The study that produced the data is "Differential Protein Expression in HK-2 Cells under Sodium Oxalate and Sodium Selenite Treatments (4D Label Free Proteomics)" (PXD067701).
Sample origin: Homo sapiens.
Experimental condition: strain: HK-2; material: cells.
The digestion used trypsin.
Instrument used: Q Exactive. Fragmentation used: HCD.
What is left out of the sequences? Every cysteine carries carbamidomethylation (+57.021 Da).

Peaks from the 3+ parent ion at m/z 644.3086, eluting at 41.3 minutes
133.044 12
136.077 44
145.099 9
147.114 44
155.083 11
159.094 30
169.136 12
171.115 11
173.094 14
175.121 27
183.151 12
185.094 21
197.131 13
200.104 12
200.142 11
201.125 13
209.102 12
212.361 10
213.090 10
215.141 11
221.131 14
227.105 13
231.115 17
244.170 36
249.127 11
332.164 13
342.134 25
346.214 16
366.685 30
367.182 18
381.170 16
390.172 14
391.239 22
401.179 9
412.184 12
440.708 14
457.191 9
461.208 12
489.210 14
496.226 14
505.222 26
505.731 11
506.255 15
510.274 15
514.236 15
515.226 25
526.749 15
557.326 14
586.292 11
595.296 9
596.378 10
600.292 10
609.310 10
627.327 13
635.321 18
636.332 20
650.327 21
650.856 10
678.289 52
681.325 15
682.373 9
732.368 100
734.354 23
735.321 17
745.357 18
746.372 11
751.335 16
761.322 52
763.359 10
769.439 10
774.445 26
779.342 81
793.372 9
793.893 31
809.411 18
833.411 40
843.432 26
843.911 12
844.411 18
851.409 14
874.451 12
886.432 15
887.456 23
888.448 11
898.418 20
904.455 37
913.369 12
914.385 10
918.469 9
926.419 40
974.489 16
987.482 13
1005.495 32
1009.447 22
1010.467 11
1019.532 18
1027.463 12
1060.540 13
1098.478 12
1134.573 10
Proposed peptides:
1. REDGGYTFTATPEDFPK (0.99)
Modified residues: none | Monoisotopic mass: 1929.8745 Da | Error: +15.3 ppm | Share of listed intensity explained: 51% | Bonds covered: 13 of 16 | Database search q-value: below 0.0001 | Protein match: Transducin beta-like protein 2 (TBL2, Q9Y4P3) | Residues: 169-185 | Precursor neutral mass: 1929.904 Da
What each peak is:
136.077 Imm-Y
145.099 int TA-CO
147.114 y1
155.083 int TA-H2O
173.094 int TA
221.131 int TF-CO
227.105 int PE
231.115 int TF-H2O
244.170 y2
249.127 int TF
342.134 int PED
366.685 y6++
381.170 b7-H2O++
390.172 b7++
391.239 y3
401.179 b3
505.222 b9-H2O++
506.255 y4
514.236 b9++
515.226 b5
635.321 y5
678.289 b6
732.368 y6
761.322 b7-H2O
779.342 b7
833.411 y7
886.432 y8-H2O
898.418 a8
904.455 y8
926.419 b8
987.482 y9-H2O
1005.495 y9
1009.447 b9-H2O
1027.463 b9
1098.478 b10
1134.573 y10-H2O